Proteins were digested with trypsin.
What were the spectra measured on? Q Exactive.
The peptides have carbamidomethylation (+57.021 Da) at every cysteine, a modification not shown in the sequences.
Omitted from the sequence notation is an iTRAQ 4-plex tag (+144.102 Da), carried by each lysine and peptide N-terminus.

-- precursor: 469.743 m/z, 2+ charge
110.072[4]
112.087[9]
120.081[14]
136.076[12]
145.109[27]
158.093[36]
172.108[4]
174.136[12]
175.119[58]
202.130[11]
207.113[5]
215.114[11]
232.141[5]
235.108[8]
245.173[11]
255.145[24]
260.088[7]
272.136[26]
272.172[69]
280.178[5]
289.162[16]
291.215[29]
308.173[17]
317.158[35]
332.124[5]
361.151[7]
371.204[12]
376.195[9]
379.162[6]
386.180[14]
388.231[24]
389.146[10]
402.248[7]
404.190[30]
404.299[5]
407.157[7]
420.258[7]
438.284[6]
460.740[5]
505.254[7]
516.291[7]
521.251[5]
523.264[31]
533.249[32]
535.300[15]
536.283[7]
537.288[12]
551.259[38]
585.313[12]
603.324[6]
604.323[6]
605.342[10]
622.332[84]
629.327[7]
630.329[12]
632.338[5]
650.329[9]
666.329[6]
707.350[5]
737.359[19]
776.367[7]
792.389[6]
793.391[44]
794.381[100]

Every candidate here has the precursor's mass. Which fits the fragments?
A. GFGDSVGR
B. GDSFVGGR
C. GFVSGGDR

Candidate B: GDSFVGGR.

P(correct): 0.99
Fragment ions: 112.087 [Imm-R-NH3], 120.081 [Imm-F], 145.109 [tag ion], 158.093 [y1-NH3], 174.136 [a1], 175.119 [y1], 202.130 [b1], 207.113 [SF-CO internal], 215.114 [y2-NH3], 232.141 [y2], 235.108 [SF internal], 272.136 [y3-NH3], 289.162 [y3], 317.158 [b2], 371.204 [y4-NH3], 376.195 [a3], 386.180 [b3-H2O], 388.231 [y4], 404.190 [b3], 460.740 [parent-H2O 2+], 523.264 [a4], 533.249 [b4-H2O], 535.300 [y5], 551.259 [b4], 604.323 [y6-H2O], 622.332 [y6], 650.329 [b5], 707.350 [b6], 737.359 [y7]